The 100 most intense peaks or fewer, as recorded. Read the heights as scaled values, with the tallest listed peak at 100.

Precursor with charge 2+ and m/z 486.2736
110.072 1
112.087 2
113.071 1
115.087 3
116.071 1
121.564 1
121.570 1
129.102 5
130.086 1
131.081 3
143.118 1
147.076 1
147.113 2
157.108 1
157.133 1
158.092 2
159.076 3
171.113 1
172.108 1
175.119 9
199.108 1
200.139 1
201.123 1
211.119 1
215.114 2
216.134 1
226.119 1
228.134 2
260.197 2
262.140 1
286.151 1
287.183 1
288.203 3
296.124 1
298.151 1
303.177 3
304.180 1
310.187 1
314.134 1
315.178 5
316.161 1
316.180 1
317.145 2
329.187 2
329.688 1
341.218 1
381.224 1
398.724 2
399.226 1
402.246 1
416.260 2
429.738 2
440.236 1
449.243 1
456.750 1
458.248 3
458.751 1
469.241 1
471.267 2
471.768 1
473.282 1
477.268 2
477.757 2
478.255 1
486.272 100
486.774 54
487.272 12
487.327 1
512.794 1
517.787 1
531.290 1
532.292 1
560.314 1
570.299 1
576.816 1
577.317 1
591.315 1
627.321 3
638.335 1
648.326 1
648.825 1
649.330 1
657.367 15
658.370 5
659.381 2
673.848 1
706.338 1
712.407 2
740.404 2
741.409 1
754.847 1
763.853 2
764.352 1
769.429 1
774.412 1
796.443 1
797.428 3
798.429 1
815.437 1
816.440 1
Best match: SARPSAGLGR
Conf.: 99%
Also possible: none in contention
Modified residues: none
Monoisotopic mass: 970.5308 Da
Matched intensity: 77%
Bond coverage: 8 of 9
From protein: Sly1 vesicle trafficking sec1-like protein (A0A0F7SEC2)
Organism: Phaffia rhodozyma
Measured neutral mass: 970.533 Da
Marked peaks:
p++: 486.272
p++ isotope: 486.774
y7: 657.367
p++ 2nd isotope: 487.272
y1: 175.119
b3: 315.178
y7 isotope: 658.370
b2: 159.076
b9: 797.428
a2: 131.081
b7: 627.321
y8-NH3++: 398.724
y1-NH3: 158.092
p-NH3++: 477.757
b8: 740.404
y2-NH3: 215.114
R-NH3 immonium: 112.087
p-H2O++: 477.268
y7++: 329.187
internal GLG: 228.134
a8: 712.407
b3-NH3: 298.151
y8-NH3: 796.443
y6: 560.314
y8-NH3++ isotope: 399.226
p-NH3++ isotope: 478.255
b8 isotope: 741.409
y1-H2O: 157.108
a3: 287.183
b9 isotope: 798.429
y5: 473.282
y7++ isotope: 329.688
internal GL: 171.113
internal GL-CO: 143.118
a9: 769.429
b6: 570.299
b3 isotope: 316.180
y4: 402.246

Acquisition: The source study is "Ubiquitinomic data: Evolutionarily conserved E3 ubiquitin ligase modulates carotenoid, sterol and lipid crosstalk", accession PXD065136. Source organism: Phaffia rhodozyma. Sample details: strain: CBS 6938; material: cells; time: 12 h culture; extract: K-ε-GG ubiquitin remnant peptide enrichment. Digestion was done with trypsin. Run on Q Exactive HF-X, fragmented with HCD.